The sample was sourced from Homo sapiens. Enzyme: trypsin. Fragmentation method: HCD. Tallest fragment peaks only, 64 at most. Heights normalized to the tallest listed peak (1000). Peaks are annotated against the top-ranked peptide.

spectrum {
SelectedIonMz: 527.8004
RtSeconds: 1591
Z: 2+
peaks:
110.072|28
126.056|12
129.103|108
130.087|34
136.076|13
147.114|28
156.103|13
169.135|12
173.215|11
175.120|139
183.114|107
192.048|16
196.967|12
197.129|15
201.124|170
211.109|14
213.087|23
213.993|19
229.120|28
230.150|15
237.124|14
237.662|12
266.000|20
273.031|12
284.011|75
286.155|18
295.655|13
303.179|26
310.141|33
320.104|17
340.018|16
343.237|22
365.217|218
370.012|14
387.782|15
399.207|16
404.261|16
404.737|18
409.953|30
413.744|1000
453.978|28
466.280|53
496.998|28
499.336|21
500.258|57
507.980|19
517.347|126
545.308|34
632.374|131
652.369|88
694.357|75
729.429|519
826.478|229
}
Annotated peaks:
y1 +R 175.120
y3 +TK 404.261
y4 +L 517.347
y5 +D 632.374
y6 +P 729.429
y6^2+ 365.217
y7 +P 826.478
y7^2+ 413.744
b2 +EV 229.120
y4-H2O 499.336
y7-H2O^2+ 404.737
b2-H2O 211.109
a2 201.124
internal VP-CO 169.135
internal VP 197.129
internal PD 213.087
internal TK 230.150
internal PPD 310.141
internal LTK 343.237
internal PPDLTK 652.369
Ranked matches:
1. EVPPDLTKR - 99%
Chemical formula: C46H79N13O15; Theoretical neutral mass: 1053.5819 Da; Mass error: +4.2 ppm; Share of listed intensity explained: 74%; Bond coverage: 6 of 8; Species: Homo sapiens; Order not fixed by the main ion series: E1-V2, T7-K8